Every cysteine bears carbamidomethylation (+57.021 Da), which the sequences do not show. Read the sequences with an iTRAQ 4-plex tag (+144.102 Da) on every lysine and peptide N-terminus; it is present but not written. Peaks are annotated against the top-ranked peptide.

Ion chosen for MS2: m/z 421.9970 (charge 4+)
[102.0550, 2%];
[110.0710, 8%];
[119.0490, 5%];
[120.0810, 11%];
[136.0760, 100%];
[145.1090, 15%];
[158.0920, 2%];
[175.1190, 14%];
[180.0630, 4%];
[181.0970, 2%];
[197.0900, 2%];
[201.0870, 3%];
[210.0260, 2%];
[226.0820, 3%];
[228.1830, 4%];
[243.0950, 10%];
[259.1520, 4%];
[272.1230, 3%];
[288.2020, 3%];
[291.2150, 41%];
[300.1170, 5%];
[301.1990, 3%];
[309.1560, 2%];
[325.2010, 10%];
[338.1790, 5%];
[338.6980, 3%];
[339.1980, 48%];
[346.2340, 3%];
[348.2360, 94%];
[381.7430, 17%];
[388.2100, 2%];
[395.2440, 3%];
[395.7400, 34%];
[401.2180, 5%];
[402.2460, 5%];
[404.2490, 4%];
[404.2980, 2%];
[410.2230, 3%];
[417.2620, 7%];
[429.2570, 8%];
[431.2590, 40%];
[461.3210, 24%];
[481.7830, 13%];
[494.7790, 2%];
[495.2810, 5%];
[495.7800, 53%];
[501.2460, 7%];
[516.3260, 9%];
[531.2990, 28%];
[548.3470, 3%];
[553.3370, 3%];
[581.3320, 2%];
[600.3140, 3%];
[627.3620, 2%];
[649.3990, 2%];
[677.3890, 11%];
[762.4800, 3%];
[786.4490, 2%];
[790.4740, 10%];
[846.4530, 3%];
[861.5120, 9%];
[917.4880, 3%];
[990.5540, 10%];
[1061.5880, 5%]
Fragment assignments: 291.2150 y1; 348.2360 y2; 461.3210 y3; 548.3470 b2; 677.3890 b3; 339.1980 b3++; 790.4740 b4; 395.7400 b4++; 861.5120 b5; 431.2590 b5++; 990.5540 b6; 495.7800 b6++; 1061.5880 b7; 531.2990 b7++; 649.3990 a3; 762.4800 a4; 201.0870 int(AE); 272.1230 int(AEA); 402.2460 int(KE); 102.0550 immonium E; 136.0760 immonium Y; 145.1090 whole tag
Match: MKEIAEAYLGK 99%
Modifications: only the fixed ones; Molecular formula: C68[13C]9H129N16[15N]3O20S; Monoisotopic mass: 1683.9595 Da; Error: -0.4 ppm; Matched intensity: 72%; Backbone bonds with an ion: 9 of 10; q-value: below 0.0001; Order not fixed by the main ion series: M1-K2

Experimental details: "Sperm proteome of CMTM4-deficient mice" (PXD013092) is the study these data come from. Organism: Mus musculus. Recorded for this sample: material: sperm; itraq mix: Cmtm4 knockout and wild type. Proteins were digested with trypsin. Source instrument: Q Exactive.